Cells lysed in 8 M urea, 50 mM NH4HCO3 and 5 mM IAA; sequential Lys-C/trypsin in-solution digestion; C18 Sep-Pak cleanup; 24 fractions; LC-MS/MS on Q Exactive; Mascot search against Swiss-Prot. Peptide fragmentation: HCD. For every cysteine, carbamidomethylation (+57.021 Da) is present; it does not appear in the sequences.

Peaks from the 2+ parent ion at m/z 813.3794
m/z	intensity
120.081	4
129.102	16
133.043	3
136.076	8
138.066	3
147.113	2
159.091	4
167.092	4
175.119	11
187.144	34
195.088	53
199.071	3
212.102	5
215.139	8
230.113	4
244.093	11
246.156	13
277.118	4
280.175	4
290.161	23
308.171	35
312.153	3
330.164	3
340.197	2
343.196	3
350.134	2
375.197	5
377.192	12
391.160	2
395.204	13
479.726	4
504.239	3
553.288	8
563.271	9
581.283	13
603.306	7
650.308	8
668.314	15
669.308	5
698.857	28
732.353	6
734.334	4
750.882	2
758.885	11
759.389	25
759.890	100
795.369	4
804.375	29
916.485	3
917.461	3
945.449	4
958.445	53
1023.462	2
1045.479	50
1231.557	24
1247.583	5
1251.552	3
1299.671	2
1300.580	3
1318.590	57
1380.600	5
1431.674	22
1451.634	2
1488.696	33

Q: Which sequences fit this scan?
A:
#1 HGISWSPEEVEEAR - 99%

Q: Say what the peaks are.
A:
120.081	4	?
129.102	16	?
133.043	3	?
136.076	8	?
138.066	3	?
147.113	2	?
159.091	4	immonium W
167.092	4	a2
175.119	11	y1
187.144	34	?
195.088	53	b2
199.071	3	?
212.102	5	?
215.139	8	?
230.113	4	?
244.093	11	?
246.156	13	y2
277.118	4	?
280.175	4	a3
290.161	23	b3-H2O
308.171	35	b3
312.153	3	?
330.164	3	?
340.197	2	?
343.196	3	?
350.134	2	?
375.197	5	y3
377.192	12	b4-H2O
391.160	2	?
395.204	13	b4
479.726	4	y8(2+)
504.239	3	y4
553.288	8	a5
563.271	9	b5-H2O
581.283	13	b5
603.306	7	y5
650.308	8	b6-H2O
668.314	15	b6
669.308	5	?
698.857	28	?
732.353	6	y6
734.334	4	?
750.882	2	?
758.885	11	?
759.389	25	?
759.890	100	?
795.369	4	?
804.375	29	p-H2O(2+)
916.485	3	?
917.461	3	?
945.449	4	?
958.445	53	y8
1023.462	2	b9
1045.479	50	y9
1231.557	24	y10
1247.583	5	?
1251.552	3	b11
1299.671	2	?
1300.580	3	y11-H2O
1318.590	57	y11
1380.600	5	b12
1431.674	22	y12
1451.634	2	b13
1488.696	33	y13